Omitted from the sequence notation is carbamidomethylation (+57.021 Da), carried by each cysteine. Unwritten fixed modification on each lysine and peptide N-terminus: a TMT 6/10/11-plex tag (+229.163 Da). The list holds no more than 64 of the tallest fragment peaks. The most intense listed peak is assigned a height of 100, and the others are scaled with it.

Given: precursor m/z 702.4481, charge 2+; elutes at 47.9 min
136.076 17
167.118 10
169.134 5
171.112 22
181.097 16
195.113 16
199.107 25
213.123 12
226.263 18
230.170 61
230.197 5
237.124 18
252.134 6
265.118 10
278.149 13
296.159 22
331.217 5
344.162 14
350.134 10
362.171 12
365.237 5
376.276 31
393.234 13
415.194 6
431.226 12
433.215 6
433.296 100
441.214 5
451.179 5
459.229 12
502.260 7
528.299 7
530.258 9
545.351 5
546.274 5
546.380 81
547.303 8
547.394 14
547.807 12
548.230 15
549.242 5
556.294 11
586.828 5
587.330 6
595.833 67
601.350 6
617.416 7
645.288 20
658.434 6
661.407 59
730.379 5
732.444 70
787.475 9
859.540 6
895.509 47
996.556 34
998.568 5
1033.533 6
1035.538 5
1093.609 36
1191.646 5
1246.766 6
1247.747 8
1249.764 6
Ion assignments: whole tag = 230.170; y1 = 376.276; b5 = 787.475; y3 = 617.416; y5 = 859.540; b4 = 658.434; b1 = 331.217; b3 = 545.351
Call: TTLLELQK
P(correct): 0.90
PTMs: only the fixed ones
Formula: C58[13C]8H116N12[15N]2O18
Mass error: +1.1 ppm
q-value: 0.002
Species: Homo sapiens
Measured neutral mass: 1402.882 Da
Stretches of unproven order: T2-L3, L6-Q7

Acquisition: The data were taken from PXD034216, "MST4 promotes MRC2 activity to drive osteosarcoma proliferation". The sample comes from Homo sapiens. Sample conditions: strain: SaOS-2; material: osteosarcoma cells; tmt mix: MST4 overexpression and empty vector control, three replicates each. Peptides were produced with trypsin as the protease. Instrument: Orbitrap Fusion (fragmentation by HCD).